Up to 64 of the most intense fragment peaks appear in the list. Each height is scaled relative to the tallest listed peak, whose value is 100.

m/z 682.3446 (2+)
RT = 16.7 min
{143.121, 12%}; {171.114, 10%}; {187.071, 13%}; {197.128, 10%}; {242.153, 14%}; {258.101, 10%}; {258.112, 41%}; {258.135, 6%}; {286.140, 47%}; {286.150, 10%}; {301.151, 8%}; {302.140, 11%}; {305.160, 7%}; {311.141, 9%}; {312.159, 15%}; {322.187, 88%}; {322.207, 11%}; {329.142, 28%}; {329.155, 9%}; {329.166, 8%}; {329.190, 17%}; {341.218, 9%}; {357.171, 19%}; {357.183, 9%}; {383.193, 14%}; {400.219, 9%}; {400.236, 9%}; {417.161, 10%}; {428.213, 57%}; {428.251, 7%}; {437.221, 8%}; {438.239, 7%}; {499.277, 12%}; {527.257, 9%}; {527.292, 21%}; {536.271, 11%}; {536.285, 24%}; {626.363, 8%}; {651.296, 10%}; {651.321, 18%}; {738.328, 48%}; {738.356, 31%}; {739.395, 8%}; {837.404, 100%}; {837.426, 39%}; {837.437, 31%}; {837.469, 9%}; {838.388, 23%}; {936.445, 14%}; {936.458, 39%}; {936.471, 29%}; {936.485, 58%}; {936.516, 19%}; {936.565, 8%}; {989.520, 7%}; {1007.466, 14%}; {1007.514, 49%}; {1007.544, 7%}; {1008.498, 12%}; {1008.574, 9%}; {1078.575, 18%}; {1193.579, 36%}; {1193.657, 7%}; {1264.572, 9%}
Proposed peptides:
- VADAAVVSDVDFR	99%
Formula: C59H94N16O21
Error: -2.4 ppm
Matched intensity: 60%
Bond coverage: 11 of 12
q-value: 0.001
Residues whose order the peaks leave open: F12-R13
Identified fragments: 143.121 = a(2), 171.114 = b(2), 187.071 = int(AD), 242.153 = int(AAV), 258.112 = int(ADA), 258.135 = a(3), 286.140 = b(3), 305.160 = y(2)-NH3, 322.187 = y(2), 329.142 = int(ADAA), 341.218 = int(AAVV), 357.171 = b(4), 400.219 = a(5), 417.161 = int(SDVD), 428.213 = b(5), 437.221 = y(3), 527.292 = b(6), 536.285 = y(4), 626.363 = b(7), 651.321 = y(5), 738.328 = y(6), 837.404 = y(7), 936.485 = y(8), 989.520 = y(9)-H2O, 1007.514 = y(9), 1078.575 = y(10), 1193.579 = y(11), 1264.572 = y(12)

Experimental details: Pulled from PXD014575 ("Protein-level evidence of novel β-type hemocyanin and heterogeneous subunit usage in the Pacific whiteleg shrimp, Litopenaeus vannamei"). Derived from Penaeus vannamei. Sample details: material: hemolymph. The peptides result from digestion with trypsin. Mass spectrometer: TripleTOF 5600.